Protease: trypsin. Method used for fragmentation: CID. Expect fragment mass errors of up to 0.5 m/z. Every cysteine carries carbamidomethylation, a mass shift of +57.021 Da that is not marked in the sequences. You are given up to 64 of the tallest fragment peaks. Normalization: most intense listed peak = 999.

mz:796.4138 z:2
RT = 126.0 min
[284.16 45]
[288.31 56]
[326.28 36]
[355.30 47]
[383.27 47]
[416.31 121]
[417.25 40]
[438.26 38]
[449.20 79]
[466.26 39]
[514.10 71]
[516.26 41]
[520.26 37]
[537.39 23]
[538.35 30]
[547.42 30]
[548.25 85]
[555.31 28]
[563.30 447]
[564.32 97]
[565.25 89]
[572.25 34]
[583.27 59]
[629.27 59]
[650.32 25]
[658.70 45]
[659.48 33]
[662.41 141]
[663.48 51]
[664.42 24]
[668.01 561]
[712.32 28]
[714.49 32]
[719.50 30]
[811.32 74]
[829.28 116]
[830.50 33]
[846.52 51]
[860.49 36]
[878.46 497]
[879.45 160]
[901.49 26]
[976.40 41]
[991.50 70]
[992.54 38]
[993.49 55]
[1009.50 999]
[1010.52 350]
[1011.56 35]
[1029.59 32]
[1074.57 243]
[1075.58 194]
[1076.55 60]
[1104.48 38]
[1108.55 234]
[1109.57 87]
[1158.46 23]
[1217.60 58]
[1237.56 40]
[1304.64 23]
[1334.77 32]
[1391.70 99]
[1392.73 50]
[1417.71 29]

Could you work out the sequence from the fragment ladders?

With a charge of 2+, the precursor at m/z 796.4138 amounts to 1590.813 Da as a neutral molecule.

With water plus a proton (19.018) as the starting point, the y ladder from the C-terminus reads:
y2 288.31: +269.29 = a gap that fits L/I + R (order open)
y3 416.31: +128.00 = K/Q
y4 563.30: +146.99 = F
y5 662.41: +99.11 = V
y7 878.46: +216.05 = a gap that fits D + T, or E + S (order open)
y8 1009.50: +131.04 = M
y9 1108.55: +99.05 = V
y10 1237.56: +129.01 = E
y11 1334.77: +97.21 = P
y12 1391.70: +56.93 = G
Beyond the last y ion, up to the whole peptide (MH+): 200.12 = a gap that fits A + E, or L/I + S, or T + V (order open)

b-ion ladder, read starting at the N-terminus, from a single proton (1.007):
b 355.30: +354.29 = an unassigned stretch
b 583.27: +227.97 = a gap that fits D + L/I, or E + V, or M + P, or N + N (order open)
b 829.28: +246.01 = a gap that fits D + M, or F + V, or M(+15.99) + V (order open)
b 1029.59: +200.31 = a gap that fits A + E, or L/I + S, or T + V (order open)
b 1304.64: +275.05 = a gap that fits C(+57.02) + D, or F + K/Q, or K/Q + M(+15.99) (order open)
b 1417.71: +113.07 = L/I
The whole peptide (MH+ - H2O) lies 156.10 above the last b ion, matching R

The complement of y 878.46 lies 114.91 from b 829.28: D
The complement of y 662.41 lies 101.14 from b 829.28: T

Partial sequence: <gap 200.12>GPEVMDTVF(K/Q)LR. Leu and Ile weigh the same, so both are written L.

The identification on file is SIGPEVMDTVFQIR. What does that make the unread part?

SI accounts for the 200.12 gap (calc. 200.116).
The peptide's calculated mass is 1590.808 Da.

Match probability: 0.99
Ion assignments: 288.31 (y2), 355.30 (b4), 416.31 (y3), 417.25 (y3 iso1), 466.26 (b5-H2O), 555.31 (a6), 563.30 (y4), 564.32 (y4 iso1), 583.27 (b6), 662.41 (y5), 663.48 (y5 iso1), 668.01 (y11^2), 811.32 (b8-H2O), 829.28 (b8), 860.49 (y7-H2O), 878.46 (y7), 879.45 (y7 iso1), 991.50 (y8-H2O), 1009.50 (y8), 1010.52 (y8 iso1), 1029.59 (b10), 1108.55 (y9), 1109.57 (y9 iso1), 1158.46 (b11-H2O), 1237.56 (y10), 1304.64 (b12), 1334.77 (y11), 1391.70 (y12), 1392.73 (y12 iso1), 1417.71 (b13)